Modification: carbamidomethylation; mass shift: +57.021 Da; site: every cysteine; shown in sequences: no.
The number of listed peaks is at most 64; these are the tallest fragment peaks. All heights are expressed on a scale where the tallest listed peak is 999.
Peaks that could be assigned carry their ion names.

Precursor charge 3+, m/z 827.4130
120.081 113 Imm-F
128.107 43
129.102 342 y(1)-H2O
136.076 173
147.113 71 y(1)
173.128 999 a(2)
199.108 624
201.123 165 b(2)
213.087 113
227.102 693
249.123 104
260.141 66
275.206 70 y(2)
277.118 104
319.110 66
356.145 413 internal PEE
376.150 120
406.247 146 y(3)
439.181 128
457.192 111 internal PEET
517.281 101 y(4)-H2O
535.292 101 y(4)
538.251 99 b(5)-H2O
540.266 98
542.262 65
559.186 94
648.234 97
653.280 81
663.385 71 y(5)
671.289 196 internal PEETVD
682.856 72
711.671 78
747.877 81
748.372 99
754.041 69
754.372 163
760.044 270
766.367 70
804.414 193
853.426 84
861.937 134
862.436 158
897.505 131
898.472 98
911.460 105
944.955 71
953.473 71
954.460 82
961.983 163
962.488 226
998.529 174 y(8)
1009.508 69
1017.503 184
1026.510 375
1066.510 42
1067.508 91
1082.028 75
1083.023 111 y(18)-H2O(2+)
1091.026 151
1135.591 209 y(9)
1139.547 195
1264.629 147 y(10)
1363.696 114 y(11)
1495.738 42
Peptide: SLPEETVDFVVQ[Deamidated]HTSFKEMKK, 95%
Elemental formula: C111H174N26O36S; Calculated mass: 2479.2305 Da; Error: -5.4 ppm; Protein match: Sulfotransferase 1A1 (SULT1A1, P50225); Protein's organism: Homo sapiens; Precursor neutral mass: 2479.217 Da; Order not shown by the fragments: S1-L2, P3-V10, T14-F16

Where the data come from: The sample comes from Homo sapiens. The proteins had been digested by trypsin. Peptides were fragmented with HCD.